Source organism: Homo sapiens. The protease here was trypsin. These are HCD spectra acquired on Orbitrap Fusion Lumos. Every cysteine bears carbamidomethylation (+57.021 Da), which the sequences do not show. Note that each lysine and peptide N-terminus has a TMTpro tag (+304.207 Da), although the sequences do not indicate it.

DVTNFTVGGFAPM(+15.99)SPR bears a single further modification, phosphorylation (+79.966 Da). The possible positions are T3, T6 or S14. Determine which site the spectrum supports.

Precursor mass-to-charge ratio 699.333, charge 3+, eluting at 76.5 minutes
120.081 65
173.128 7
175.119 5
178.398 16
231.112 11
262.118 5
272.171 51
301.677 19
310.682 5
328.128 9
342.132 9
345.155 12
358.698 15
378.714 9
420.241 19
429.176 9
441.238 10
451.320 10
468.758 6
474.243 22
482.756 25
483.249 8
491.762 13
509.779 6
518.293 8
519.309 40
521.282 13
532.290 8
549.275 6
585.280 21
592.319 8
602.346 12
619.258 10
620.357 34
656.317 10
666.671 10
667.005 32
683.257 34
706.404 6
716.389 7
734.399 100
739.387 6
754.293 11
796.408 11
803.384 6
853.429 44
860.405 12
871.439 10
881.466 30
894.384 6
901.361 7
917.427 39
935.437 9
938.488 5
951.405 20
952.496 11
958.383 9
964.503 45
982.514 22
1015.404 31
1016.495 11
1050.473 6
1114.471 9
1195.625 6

The modified site is S14, giving DVTNFTVGGFAPM(+15.99)S(+79.97)PR. Looking at y5 at 683.257, b6 at 982.514 and y9 at 1015.404, the match is with S14, not with T6. b3 at 620.357, y5 at 683.257 and b4 at 734.399 will fit S14 but will not fit T3.

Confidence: 99%
Peak annotations: b4 = 734.399 | imm(F) = 120.081 | y2 = 272.171 | b6-H2O = 964.503 | b2 = 519.309 | y9-H3PO4 = 917.427 | y5 = 683.257 | b3 = 620.357 | y9 = 1015.404 | b5 = 881.466 | b6 = 982.514 | y5-H3PO4 = 585.280 | y9-CH4SO = 951.405 | b1 = 420.241 | b3-H2O = 602.346 | y8-H3PO4 = 860.405 | y6 = 754.293 | y10-H3PO4 = 1016.495 | prec-H3PO4 3+ = 666.671 | y5-CH4SO = 619.258 | y6-H3PO4 = 656.317 | y5 2+ = 342.132 | y8 = 958.383 | y10 = 1114.471 | b4-H2O = 716.389 | y7 = 901.361 | a4 = 706.404 | y10-CH4SO = 1050.473 | y7-H3PO4 = 803.384 | b9 = 1195.625 | y8-CH4SO = 894.384 | int. NF = 262.118 | y1 = 175.119